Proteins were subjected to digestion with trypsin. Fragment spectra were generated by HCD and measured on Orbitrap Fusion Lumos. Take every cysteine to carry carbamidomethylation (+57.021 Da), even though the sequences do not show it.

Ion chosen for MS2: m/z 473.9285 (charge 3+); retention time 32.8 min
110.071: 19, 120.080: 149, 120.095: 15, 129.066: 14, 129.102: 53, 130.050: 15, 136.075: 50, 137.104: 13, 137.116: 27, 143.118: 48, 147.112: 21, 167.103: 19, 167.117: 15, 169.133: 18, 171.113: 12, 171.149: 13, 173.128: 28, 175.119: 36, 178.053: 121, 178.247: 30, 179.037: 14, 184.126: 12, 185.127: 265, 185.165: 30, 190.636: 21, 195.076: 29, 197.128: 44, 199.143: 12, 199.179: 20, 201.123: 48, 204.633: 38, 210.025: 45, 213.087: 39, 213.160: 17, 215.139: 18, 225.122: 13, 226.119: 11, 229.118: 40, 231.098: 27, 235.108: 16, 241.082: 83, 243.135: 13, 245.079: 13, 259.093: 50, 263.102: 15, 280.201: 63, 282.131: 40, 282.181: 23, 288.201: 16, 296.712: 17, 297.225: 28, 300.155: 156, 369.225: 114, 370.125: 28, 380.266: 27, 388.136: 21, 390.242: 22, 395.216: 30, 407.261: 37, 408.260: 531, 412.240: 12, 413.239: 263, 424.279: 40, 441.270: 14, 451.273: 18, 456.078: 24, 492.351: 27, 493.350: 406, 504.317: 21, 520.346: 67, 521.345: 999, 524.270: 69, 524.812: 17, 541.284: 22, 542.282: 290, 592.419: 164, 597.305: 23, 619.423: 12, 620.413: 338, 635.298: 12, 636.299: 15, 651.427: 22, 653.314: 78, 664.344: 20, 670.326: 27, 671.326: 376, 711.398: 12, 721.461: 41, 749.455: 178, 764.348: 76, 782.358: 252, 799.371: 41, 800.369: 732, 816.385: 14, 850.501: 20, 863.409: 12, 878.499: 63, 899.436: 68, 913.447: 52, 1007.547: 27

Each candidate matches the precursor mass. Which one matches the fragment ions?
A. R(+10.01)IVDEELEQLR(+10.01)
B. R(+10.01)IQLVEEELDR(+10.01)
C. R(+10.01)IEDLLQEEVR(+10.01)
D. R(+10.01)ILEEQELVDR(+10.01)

B (R(+10.01)IQLVEEELDR(+10.01)).

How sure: confident, 99%
Peak identities:
185.127  y(1)
300.155  y(2)
413.239  y(3)
542.282  y(4)
671.326  y(5)
800.369  y(6)
899.436  y(7)
280.201  b(2)
408.260  b(3)
204.633  b(3)^2
521.345  b(4)
620.413  b(5)
749.455  b(6)
878.499  b(7)
1007.547  b(8)
167.117  y(1)-H2O
524.270  y(4)-H2O
653.314  y(5)-H2O
782.358  y(6)-H2O
504.317  b(4)-NH3
380.266  a(3)
493.350  a(4)
592.419  a(5)
721.461  a(6)
850.501  a(7)
185.165  int. LV-CO
201.123  int. VE-CO
213.160  int. LV
215.139  int. EL-CO
225.122  int. EL-H2O
229.118  int. VE
231.098  int. EE-CO
241.082  int. EE-H2O
243.135  int. EL
259.093  int. EE
370.125  int. EEE-H2O
388.136  int. EEE